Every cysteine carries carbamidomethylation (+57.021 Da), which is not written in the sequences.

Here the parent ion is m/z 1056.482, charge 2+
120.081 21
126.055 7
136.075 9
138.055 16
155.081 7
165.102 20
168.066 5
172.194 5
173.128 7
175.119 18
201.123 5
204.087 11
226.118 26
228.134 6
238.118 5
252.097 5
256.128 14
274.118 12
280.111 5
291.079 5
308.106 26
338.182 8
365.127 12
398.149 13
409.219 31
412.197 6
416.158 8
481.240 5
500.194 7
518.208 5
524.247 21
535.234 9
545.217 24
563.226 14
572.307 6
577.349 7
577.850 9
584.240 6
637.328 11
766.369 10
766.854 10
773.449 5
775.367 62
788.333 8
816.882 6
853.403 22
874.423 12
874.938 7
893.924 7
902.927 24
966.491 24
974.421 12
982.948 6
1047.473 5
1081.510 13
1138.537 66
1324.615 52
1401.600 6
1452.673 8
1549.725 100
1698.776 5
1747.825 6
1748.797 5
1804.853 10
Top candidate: FCGPTPQWGDLSEIDAYR
Confidence in the match: firm, 99%
Alternative assignments: none
Chemical formula: C94H134N24O30S | Cleavages seen: 16 of 17 | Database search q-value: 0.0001 | Precursor neutral mass: 2110.949 Da
Fragment annotation:
m/z 120.081: Imm-F
m/z 136.075: Imm-Y
m/z 155.081: int(GP)
m/z 173.128: int(LS-CO)
m/z 175.119: y1
m/z 201.123: int(LS)
m/z 226.118: int(PQ)
m/z 238.118: int(GPT-H2O)
m/z 256.128: int(GPT)
m/z 280.111: a2
m/z 308.106: b2
m/z 338.182: y2
m/z 365.127: b3
m/z 409.219: y3
m/z 412.197: int(PQW)
m/z 416.158: int(CGPT)
m/z 524.247: y4
m/z 535.234: a5
m/z 545.217: b5-H2O
m/z 563.226: b5
m/z 637.328: y5
m/z 766.369: y6
m/z 766.854: y13-NH3++
m/z 775.367: y13++
m/z 788.333: b7
m/z 816.882: y14-H2O++
m/z 853.403: y7
m/z 874.423: y15++
m/z 893.924: y16-H2O++
m/z 902.927: y16++
m/z 966.491: y8
m/z 974.421: b8
m/z 982.948: y17++
m/z 1047.473: precursor-H2O++
m/z 1081.510: y9
m/z 1138.537: y10
m/z 1324.615: y11
m/z 1452.673: y12
m/z 1549.725: y13
m/z 1747.825: y15
m/z 1804.853: y16

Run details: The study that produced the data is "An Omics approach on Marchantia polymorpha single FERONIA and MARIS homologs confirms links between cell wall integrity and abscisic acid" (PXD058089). Sample species: Marchantia polymorpha. Conditions of this sample: run type: fraction series; material: thallus with rhizoids; pooled conditions: Tak-1, Tak-2, Mpfer-1, Mpmri-1; extract: strong cation exchange fractionation; fraction: SCX fraction 7. The proteins were cleaved with trypsin. Peptides were fragmented with HCD and the spectra were recorded on Q Exactive Plus.